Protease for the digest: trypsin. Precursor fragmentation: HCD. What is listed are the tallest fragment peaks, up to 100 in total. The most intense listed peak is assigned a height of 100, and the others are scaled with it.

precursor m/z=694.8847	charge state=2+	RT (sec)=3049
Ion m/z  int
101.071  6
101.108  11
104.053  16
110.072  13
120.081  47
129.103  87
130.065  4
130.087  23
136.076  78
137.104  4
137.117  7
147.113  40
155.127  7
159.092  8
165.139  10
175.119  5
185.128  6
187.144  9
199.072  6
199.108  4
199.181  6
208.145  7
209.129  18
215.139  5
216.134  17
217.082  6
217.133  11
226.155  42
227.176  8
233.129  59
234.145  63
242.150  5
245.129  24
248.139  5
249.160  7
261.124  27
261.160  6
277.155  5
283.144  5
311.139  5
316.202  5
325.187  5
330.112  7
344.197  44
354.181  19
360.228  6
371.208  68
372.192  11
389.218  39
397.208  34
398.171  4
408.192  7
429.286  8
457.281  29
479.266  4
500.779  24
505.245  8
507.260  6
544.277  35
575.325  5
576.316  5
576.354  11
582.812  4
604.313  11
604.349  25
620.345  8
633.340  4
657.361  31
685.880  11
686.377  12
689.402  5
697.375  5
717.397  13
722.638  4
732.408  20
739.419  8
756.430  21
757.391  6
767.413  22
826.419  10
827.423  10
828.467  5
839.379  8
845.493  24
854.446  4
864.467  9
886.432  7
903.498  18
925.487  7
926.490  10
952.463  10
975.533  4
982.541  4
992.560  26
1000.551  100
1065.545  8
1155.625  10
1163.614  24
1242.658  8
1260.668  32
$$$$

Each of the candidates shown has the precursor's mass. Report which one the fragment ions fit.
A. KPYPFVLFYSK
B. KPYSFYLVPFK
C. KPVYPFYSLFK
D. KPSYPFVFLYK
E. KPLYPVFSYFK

Result: A, KPYPFVLFYSK. Matched b and y ions by option: 19 for A, 8 for B, 7 for C, 5 for D and 7 for E.

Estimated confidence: high
Fragment assignments: 147.113 = y(1) | 234.145 = y(2) | 397.208 = y(3) | 544.277 = y(4) | 657.361 = y(5) | 756.430 = y(6) | 903.498 = y(7) | 1000.551 = y(8) | 500.779 = y(8)^2 | 1163.614 = y(9) | 1260.668 = y(10) | 226.155 = b(2) | 389.218 = b(3) | 633.340 = b(5) | 732.408 = b(6) | 845.493 = b(7) | 992.560 = b(8) | 1155.625 = b(9) | 1242.658 = b(10) | 129.103 = y(1)-H2O | 130.087 = y(1)-NH3 | 216.134 = y(2)-H2O | 982.541 = y(8)-H2O | 208.145 = b(2)-H2O | 209.129 = b(2)-NH3 | 371.208 = b(3)-H2O | 372.192 = b(3)-NH3 | 828.467 = b(7)-NH3 | 975.533 = b(8)-NH3 | 101.108 = a(1) | 685.880 = precursor-H2O^2 | 686.377 = precursor-NH3^2 | 217.133 = internal PF-CO | 233.129 = internal PY-CO | 245.129 = internal PF | 261.124 = internal PY | 261.160 = internal LF | 283.144 = internal FY-CO | 311.139 = internal FY | 344.197 = internal PFV | 360.228 = internal FVL | 398.171 = internal FYS | 408.192 = internal YPF | 457.281 = internal PFVL | 505.245 = internal PYPF | 507.260 = internal YPFV | 604.313 = internal PYPFV | 604.349 = internal PFVLF | 717.397 = internal PYPFVL | 767.413 = internal PFVLFY | 120.081 = imm(F) | 136.076 = imm(Y)